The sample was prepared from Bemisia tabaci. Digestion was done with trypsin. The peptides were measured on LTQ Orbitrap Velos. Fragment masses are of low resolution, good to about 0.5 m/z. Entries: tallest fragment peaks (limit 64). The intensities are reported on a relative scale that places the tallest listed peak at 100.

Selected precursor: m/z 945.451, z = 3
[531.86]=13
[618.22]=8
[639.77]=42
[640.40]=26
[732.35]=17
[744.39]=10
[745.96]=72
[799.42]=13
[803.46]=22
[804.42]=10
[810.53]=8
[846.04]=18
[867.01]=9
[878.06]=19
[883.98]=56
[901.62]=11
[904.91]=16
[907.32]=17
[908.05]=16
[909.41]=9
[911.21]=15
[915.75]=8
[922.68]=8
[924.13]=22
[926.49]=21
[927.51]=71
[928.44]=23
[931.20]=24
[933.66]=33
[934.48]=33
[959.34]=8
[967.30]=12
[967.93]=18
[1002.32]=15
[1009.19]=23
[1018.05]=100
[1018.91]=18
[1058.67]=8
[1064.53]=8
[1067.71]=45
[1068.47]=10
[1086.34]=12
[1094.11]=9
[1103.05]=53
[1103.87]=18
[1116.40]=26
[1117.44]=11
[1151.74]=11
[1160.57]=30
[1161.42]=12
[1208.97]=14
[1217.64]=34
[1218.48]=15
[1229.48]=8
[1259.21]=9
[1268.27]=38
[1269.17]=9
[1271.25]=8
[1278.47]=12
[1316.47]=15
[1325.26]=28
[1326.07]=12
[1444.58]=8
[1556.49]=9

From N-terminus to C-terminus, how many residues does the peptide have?
Length: 25 residues.

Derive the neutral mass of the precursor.
2833.331 Da, which is the difference m/z − 1.00728 multiplied by 3.

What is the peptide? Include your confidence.
NANTNDAVTSNNKPDSEERLNEFVR
Confidence: 99%
Also possible: none close

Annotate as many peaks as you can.
* 531.86 = y8^2+
* 745.96 = y12^2+
* 846.04 = y22^3+
* 867.01 = y14^2+
* 878.06 = b17-18^2+ or y23-18^3+
* 883.98 = y23^3+
* 924.13 = y15^2+
* 933.66 = y7
* 967.93 = y16^2+
* 1018.05 = y17^2+
* 1058.67 = y18-18^2+
* 1067.71 = y18^2+
* 1086.34 = b20^2+
* 1103.05 = y19^2+
* 1151.74 = y20-18^2+
* 1160.57 = y20^2+
* 1217.64 = y21^2+
* 1259.21 = y22-18^2+
* 1268.27 = y22^2+
* 1278.47 = y10
* 1325.26 = y23^2+

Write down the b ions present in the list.
b20.